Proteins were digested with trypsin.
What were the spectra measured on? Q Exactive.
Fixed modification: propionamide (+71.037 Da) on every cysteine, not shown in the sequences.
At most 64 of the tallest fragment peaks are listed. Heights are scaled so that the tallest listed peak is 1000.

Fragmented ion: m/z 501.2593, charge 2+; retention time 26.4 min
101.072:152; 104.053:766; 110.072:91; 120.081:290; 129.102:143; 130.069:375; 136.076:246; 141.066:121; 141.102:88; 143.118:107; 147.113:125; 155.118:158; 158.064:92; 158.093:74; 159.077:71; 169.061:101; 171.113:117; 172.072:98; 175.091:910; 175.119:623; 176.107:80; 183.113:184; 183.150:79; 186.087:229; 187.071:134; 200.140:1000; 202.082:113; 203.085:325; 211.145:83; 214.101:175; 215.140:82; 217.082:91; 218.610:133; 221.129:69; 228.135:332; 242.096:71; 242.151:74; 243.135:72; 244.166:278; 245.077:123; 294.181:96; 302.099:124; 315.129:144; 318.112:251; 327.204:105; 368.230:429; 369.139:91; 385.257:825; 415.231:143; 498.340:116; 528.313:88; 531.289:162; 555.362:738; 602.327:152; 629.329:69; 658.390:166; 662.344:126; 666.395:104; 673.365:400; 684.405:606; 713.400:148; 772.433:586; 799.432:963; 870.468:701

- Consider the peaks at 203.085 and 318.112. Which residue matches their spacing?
  The gap equals 115.027 and corresponds to aspartate (D), which has a residue mass of 115.027.

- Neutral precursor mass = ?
  Take the m/z, subtract 1.00728, multiply what remains by 2, and you get 1000.504 Da.

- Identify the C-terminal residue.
  Arginine, i.e. R.

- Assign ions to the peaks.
    175.119 y1
  385.257 y3
  498.340 y4
  555.362 y5
  684.405 y6
  799.432 y7
  870.468 y8
  203.085 b2
  318.112 b3
  158.093 y1-NH3
  368.230 y3-NH3
  666.395 y6-H2O
  175.091 a2
  143.118 int. GI-CO
  159.077 int. AD-CO
  171.113 int. GI
  183.150 int. IP-CO
  187.071 int. AD
  211.145 int. IP
  217.082 int. DE-CO
  245.077 int. DE
  302.099 int. DEG
  104.053 immonium M

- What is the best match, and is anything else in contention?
  MADEGIPIR 0.99

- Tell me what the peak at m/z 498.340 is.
  The ion at m/z 498.340 is y4, corresponding to the last 4 residues (IPIR), charge 1+.